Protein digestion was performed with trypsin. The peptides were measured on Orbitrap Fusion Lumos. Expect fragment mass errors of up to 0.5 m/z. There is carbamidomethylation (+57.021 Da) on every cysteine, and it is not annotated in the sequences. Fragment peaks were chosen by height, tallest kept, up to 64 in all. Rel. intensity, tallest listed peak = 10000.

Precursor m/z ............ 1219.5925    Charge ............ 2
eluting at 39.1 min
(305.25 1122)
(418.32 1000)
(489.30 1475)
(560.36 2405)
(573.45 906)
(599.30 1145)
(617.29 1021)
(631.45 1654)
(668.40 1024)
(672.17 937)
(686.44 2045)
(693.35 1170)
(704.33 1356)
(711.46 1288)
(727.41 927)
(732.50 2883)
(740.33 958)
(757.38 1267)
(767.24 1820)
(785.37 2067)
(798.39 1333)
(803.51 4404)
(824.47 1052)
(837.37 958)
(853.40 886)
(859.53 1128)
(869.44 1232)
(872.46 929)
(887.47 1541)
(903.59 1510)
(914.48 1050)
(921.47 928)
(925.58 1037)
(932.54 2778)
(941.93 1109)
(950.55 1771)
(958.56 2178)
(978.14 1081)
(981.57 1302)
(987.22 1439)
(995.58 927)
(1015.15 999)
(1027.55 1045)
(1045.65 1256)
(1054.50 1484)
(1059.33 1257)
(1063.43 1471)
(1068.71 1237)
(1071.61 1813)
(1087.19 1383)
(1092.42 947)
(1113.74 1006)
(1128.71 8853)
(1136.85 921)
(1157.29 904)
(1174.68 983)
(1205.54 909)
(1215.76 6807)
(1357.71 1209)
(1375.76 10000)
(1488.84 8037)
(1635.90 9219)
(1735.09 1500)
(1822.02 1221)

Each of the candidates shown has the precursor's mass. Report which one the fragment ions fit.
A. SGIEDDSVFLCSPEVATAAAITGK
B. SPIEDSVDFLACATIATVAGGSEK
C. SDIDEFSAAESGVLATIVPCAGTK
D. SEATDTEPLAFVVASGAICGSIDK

A (SGIEDDSVFLCSPEVATAAAITGK). Compare the matched b and y ions: 18 for A, 4 for B, 3 for C and 2 for D.

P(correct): 99%
Assigned peaks:
305.25  y3
418.32  y4
489.30  y5
560.36  y6
631.45  y7
732.50  y8
803.51  y9
1128.71  y12
1215.76  y13
1375.76  y14
1488.84  y15
1635.90  y16
1735.09  y17
1822.02  y18
617.29  b6
704.33  b7
950.55  b9
1063.43  b10
1357.71  y14-H2O
599.30  b6-H2O
686.44  b7-H2O
785.37  b8-H2O
932.54  b9-H2O
1045.65  b10-H2O
1205.54  b11-H2O